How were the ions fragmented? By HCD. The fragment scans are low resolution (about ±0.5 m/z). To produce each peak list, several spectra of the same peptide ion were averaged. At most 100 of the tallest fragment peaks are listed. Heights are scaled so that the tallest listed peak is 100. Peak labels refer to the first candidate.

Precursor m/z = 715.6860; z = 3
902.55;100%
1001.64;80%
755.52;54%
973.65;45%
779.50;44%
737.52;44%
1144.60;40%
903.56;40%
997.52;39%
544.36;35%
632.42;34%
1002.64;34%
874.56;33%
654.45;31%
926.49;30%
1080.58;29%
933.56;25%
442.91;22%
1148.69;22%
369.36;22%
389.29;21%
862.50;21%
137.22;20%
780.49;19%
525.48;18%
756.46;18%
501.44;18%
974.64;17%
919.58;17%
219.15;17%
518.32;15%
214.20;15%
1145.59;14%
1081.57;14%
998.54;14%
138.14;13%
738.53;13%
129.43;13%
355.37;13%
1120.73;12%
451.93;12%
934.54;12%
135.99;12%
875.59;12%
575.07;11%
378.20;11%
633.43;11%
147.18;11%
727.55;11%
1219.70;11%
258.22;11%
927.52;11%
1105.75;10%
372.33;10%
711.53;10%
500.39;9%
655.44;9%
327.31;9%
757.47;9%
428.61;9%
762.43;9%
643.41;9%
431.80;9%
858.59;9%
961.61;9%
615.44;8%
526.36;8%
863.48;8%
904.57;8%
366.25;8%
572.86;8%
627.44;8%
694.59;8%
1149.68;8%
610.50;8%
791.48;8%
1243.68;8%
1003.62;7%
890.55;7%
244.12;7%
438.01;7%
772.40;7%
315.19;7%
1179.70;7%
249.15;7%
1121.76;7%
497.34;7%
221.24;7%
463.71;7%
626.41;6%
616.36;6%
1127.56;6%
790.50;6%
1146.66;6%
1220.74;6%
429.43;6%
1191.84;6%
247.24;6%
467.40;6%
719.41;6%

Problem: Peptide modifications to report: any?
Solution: Yes, as follows: oxidation on M12.

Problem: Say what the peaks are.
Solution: y1 (147.18), y3 (389.29), y4 (518.32), y5 (632.42), y6 (779.50), y7 (926.49), y7²⁺ (463.71), y8 (997.52), y9 (1144.60), y9²⁺ (572.86), y10 (1243.68), b2 (258.22), b3 (315.19), b5 (525.48), b6 (654.45), b7 (755.52), b7²⁺ (378.20), b8 (902.55), b8²⁺ (451.93), b9 (1001.64), b9²⁺ (501.44), b10 (1148.69), b10²⁺ (575.07), b11 (1219.70), b11²⁺ (610.50), y6-NH3 (762.43), y9-NH3 (1127.56), a6 (626.41), a8 (874.56), b7-H2O or y12-H2O²⁺ (737.52), b5 13C (526.36), y5 13C (633.43), b6 13C (655.44), b7 13C (756.46), y6 13C (780.49), b8 13C (903.56), y7 13C (927.52), y8 13C (998.54), b9 13C (1002.64), y9 13C (1145.59), b10 13C (1149.68), b11 13C (1220.74)

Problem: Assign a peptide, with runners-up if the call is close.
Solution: RTGPLETFVFAM(ox)FNENQK
Probability correct: 99%

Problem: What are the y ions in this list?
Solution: y1, y3, y4, y5, y6, y7, y8, y9 and y10.

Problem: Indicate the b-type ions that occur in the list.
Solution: b2, b3, b5, b6, b7, b8, b9, b10 and b11.

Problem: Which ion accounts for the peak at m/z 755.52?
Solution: The ion at m/z 755.52 is b7, corresponding to the first 7 residues (RTGPLET), charge 1+.

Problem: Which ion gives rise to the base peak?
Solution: mz=902.55; ion=b8; description=the first 8 residues (RTGPLETF), charge 1+